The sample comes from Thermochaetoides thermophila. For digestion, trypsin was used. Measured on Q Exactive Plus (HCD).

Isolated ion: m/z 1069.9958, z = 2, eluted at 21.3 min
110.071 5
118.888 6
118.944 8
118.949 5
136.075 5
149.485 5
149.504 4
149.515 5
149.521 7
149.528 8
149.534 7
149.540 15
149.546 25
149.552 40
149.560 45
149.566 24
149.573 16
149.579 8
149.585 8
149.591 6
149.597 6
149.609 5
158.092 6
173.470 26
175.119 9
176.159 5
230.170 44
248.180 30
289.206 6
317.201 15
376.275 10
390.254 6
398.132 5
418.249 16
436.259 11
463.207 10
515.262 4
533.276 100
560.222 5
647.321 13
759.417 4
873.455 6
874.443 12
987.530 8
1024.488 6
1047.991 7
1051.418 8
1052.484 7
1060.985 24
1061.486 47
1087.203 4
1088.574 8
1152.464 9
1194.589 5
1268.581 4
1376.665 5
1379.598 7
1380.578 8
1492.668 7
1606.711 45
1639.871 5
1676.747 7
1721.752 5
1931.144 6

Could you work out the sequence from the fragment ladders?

The uncharged mass of the precursor at m/z 1069.9958 (2+) is 2137.977 Da.

y ladder from the C-terminus, baseline water + proton = 19.018:
y1 175.119: +156.101 = R
y3 463.207: +288.088 = maybe C(+57.02) + Q; order not shown
y? 1051.418: +588.211 = a gap, left open
y? 1152.464: +101.046 = T
y? 1379.598: +227.134 = maybe A + R, or L/I + N, or Q + V; order not shown
y? 1492.668: +113.070 = L/I
y? 1606.711: +114.043 = N
y? 1721.752: +115.041 = possibly D
From: last y ion; to: whole peptide (MH+); difference: 417.23 = maybe G + M, or S + T, after taking off the terminal +229.16; order not shown

The b ladder begins at 1.007 (a proton) and is read from the N-terminus:
b1 317.201: +316.194 = S with the terminal +229.16
b2 418.249: +101.048 = T
b3 533.276: +115.027 = possibly D
b4 647.321: +114.045 = N
b6 874.443: +227.122 = maybe A + R, or L/I + N, or Q + V; order not shown
b7 987.530: +113.087 = L/I
b8 1088.574: +101.044 = T
b10 1376.665: +288.091 = maybe C(+57.02) + Q; order not shown

Across the two ladders, b 874.443 to the complement of y 1379.598: 114.05 = N
Across the two ladders, b 1376.665 to the complement of y 463.207: 300.12 = maybe H + Y, or N + W; order not shown

Reading, N- to C-terminus: (tmt)-ST[115.027]NLNLT[288.091][300.12][288.088]R (unresolved stretches are given as masses). I and L are not distinguished.

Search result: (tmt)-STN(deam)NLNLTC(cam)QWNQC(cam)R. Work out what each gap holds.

N(deam) accounts for the 115.027 gap (calc. 115.027).
C(cam)Q accounts for the 288.091 gap (calc. 288.089).
WN accounts for the 300.12 gap (calc. 300.122).
QC(cam) accounts for the 288.088 gap (calc. 288.089).
The peptide's calculated mass is 2137.984 Da.

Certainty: very strong, 99%
What each peak is:
y1-NH3	158.092
y1	175.119
cleaved tag	230.170
a1	289.206
b1	317.201
a2	390.254
b2	418.249
y3	463.207
b3-H2O	515.262
b3	533.276
y4-NH3	560.222
b4	647.321
b6	874.443
b7	987.530
y7	1051.418
p-H2O++	1060.985
p-NH3++	1061.486
b8	1088.574
y8	1152.464
b10	1376.665
y10	1379.598
y11	1492.668
y12	1606.711
y13	1721.752